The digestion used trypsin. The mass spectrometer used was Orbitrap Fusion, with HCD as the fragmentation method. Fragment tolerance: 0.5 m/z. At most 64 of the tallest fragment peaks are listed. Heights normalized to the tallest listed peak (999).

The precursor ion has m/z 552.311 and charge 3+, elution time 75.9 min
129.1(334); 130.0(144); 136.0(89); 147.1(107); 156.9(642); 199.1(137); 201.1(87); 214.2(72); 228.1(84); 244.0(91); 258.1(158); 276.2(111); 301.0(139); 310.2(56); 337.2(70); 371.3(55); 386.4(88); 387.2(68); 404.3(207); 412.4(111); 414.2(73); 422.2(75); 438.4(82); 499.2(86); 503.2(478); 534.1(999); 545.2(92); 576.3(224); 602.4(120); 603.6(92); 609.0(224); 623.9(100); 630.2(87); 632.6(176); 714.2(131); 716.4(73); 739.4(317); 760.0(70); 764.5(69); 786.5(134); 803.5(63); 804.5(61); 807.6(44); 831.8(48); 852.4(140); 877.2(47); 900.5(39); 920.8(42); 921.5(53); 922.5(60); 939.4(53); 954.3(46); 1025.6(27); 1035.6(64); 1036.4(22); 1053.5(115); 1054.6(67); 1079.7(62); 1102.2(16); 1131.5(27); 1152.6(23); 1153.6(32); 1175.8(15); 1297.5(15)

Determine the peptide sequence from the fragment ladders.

Precursor m/z 552.311, charge 3+, neutral mass 1653.911 Da.

We read the y series from the C-terminus, starting from water plus a proton (19.018):
y1 147.1: +128.1 = K/Q
y2 276.2: +129.1 = E
y3 404.3: +128.1 = K/Q
y4 503.2: +98.9 = V
y5 602.4: +99.2 = V
y6 716.4: +114.0 = N
y7 803.5: +87.1 = S
y9 1079.7: +276.2 = perhaps E + F, or E + M(+15.99), or L/I + Y (order unknown)
Intact peptide (MH+) less the final y ion: 575.2 = residues not identified by this step

b series, read from the N-terminus, beginning at a proton (1.007):
b(n) 576.3: +575.3 = residues not identified by this step
b(n) 739.4: +163.1 = Y
b(n) 852.4: +113.0 = L/I
b(n) 939.4: +87.0 = S
b(n) 1053.5: +114.1 = N
b(n) 1152.6: +99.1 = V

Sequence with mass gaps: [575.3 Da]YLSNVV(K/Q)E(K/Q). L is written for L/I.

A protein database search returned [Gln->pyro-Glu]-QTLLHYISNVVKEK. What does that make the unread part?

[Gln->pyro-Glu]-QTLLH weighs 575.307, for the gap of 575.3.
The whole peptide comes to 1653.909 Da, against 1653.911 measured.

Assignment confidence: 0.99
Annotation: y1-H2O 129.1 | Imm-Y 136.0 | y1 147.1 | y2-H2O 258.1 | y2 276.2 | y3 404.3 | b4-NH3 422.2 | y4 503.2 | b5 576.3 | y5 602.4 | y10++ 609.0 | y6 716.4 | b6 739.4 | y7-NH3 786.5 | y7 803.5 | b7 852.4 | b8-H2O 921.5 | b8-NH3 922.5 | b8 939.4 | b9-H2O 1035.6 | b9-H2O iso1 1036.4 | b9 1053.5 | b9 iso1 1054.6 | y9 1079.7 | b10 1152.6